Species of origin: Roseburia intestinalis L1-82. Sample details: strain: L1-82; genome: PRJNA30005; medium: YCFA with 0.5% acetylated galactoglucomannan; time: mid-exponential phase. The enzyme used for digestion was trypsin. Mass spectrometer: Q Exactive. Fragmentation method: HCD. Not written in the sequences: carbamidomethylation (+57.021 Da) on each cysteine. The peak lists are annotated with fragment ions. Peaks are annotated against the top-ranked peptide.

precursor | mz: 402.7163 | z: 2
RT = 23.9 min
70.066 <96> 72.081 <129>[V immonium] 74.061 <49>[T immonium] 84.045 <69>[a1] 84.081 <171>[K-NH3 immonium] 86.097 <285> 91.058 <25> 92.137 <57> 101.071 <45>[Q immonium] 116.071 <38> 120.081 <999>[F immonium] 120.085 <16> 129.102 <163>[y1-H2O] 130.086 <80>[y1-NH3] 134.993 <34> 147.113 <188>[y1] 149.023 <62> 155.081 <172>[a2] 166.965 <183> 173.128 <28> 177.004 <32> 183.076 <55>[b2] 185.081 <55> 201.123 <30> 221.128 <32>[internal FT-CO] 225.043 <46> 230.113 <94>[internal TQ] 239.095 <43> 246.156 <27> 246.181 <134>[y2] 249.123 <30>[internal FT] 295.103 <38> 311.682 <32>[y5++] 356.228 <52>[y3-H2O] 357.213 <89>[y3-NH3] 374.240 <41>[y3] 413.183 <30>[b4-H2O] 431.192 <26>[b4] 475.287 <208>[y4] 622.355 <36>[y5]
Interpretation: [Gln->pyro-Glu]-QAFTQVK, 0.99
Molecular formula: C37H57N9O11; Calculated monoisotopic mass: 803.4178 Da; Share of listed intensity explained: 73%; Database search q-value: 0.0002; Organism: Roseburia intestinalis; Measured neutral mass: 803.418 Da